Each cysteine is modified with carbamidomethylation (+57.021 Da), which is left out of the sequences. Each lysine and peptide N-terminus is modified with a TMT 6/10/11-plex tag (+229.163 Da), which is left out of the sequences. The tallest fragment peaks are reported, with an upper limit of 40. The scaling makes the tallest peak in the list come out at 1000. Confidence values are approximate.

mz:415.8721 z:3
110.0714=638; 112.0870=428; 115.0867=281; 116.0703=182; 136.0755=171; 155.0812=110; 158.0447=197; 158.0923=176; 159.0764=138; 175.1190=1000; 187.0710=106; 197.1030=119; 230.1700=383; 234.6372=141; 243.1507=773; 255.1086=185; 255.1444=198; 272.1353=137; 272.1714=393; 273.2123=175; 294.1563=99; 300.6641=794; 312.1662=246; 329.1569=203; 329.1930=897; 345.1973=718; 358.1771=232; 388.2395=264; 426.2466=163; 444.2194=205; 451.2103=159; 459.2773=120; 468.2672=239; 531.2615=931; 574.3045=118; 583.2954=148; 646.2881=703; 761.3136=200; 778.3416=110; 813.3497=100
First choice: N(+0.98)ADDDRGPR
Assignment confidence: high
Modified residues: deamidation on N1
Molecular formula: C46[13C]4H81N16[15N]O20
Error: -0.3 ppm
Explained intensity: 78%
Bond coverage: 7 of 8
Source protein: Eukaryotic translation initiation factor 3 subunit A (EIF3A, Q14152)
Location: 1062-1070
Species: Homo sapiens
Stretches of unproven order: A2-D3
What each peak is: 112.0870 imm R-NH3, 155.0812 internal GP, 158.0923 y1-NH3, 159.0764 internal AD-CO, 175.1190 y1, 187.0710 internal AD, 230.1700 cleaved tag, 234.6372 y4-NH3^2, 243.1507 y4^2, 255.1444 y2-NH3, 272.1353 internal DR, 272.1714 y2, 300.6641 y5^2, 312.1662 y3-NH3, 329.1569 internal DRG, 329.1930 y3, 345.1973 b1, 358.1771 y6^2, 388.2395 a2, 451.2103 y8^2, 468.2672 y4-NH3, 531.2615 b3, 583.2954 y5-NH3, 646.2881 b4, 761.3136 b5, 813.3497 y7-NH3

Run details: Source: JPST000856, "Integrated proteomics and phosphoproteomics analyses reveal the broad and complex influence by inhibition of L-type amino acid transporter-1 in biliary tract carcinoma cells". Sample from Homo sapiens. Recorded for this sample: strain: KKU-100; material: biliary tract cancer cells; extract: whole proteome. The digesting enzyme was trypsin. Instrument used: Q Exactive.